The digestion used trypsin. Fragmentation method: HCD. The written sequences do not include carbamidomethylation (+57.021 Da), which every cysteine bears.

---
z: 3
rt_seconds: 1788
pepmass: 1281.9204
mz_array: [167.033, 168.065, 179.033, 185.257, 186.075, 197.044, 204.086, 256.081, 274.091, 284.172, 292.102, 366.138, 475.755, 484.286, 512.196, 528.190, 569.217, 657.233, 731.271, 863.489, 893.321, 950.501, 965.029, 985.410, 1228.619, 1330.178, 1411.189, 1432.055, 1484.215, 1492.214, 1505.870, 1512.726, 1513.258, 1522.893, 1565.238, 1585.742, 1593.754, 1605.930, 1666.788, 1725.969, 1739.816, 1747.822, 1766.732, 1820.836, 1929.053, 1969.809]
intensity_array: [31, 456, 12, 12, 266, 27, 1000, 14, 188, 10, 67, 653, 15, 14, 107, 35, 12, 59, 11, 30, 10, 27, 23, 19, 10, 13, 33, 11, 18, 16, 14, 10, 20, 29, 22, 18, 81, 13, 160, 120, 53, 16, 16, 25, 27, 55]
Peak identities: none made
Match: none found
Measured neutral mass: 3842.739 Da